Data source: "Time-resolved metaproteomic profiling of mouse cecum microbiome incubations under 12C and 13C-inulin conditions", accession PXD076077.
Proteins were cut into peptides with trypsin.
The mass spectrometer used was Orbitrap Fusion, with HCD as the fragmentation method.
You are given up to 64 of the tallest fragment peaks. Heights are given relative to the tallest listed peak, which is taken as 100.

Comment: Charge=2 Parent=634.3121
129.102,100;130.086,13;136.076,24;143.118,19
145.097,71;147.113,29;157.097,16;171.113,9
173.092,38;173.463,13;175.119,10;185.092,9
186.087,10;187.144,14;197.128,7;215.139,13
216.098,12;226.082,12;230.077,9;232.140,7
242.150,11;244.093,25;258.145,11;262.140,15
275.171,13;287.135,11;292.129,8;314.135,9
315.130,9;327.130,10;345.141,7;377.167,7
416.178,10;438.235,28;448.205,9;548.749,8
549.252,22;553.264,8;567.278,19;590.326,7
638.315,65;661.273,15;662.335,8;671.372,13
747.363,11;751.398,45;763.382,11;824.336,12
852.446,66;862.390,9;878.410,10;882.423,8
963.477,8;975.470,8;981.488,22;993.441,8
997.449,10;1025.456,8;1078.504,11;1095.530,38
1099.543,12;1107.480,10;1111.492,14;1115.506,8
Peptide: TANETIAEYQK
P(correct): 99%
Runners-up: none
Modifications: none; Elemental formula: C54H86N14O21; Calculated mass: 1266.6092 Da; Cleavages seen: 9 of 10; Stretches of unproven order: T1-A2
Ions assigned:
129.102,100 y1-18;130.086,13 y1-17;136.076,24 immonium Y;143.118,19 ?
145.097,71 a2;147.113,29 y1;157.097,16 ?;171.113,9 ?
173.092,38 b2;173.463,13 ?;175.119,10 ?;185.092,9 ?
186.087,10 int(AN);187.144,14 int(TI-28);197.128,7 int(TI-18);215.139,13 int(TI)
216.098,12 int(NE-28);226.082,12 int(NE-18);230.077,9 ?;232.140,7 ?
242.150,11 ?;244.093,25 int(NE);258.145,11 y2-17;262.140,15 ?
275.171,13 y2;287.135,11 b3;292.129,8 int(YQ);314.135,9 ?
315.130,9 int(ANE);327.130,10 int(NET-18);345.141,7 int(NET);377.167,7 ?
416.178,10 b4;438.235,28 y3;448.205,9 ?;548.749,8 ?
549.252,22 ?;553.264,8 ?;567.278,19 y4;590.326,7 ?
638.315,65 y5;661.273,15 ?;662.335,8 ?;671.372,13 ?
747.363,11 ?;751.398,45 y6;763.382,11 ?;824.336,12 ?
852.446,66 y7;862.390,9 ?;878.410,10 ?;882.423,8 ?
963.477,8 y8-18;975.470,8 ?;981.488,22 y8;993.441,8 ?
997.449,10 ?;1025.456,8 ?;1078.504,11 y9-17;1095.530,38 y9
1099.543,12 ?;1107.480,10 ?;1111.492,14 ?;1115.506,8 ?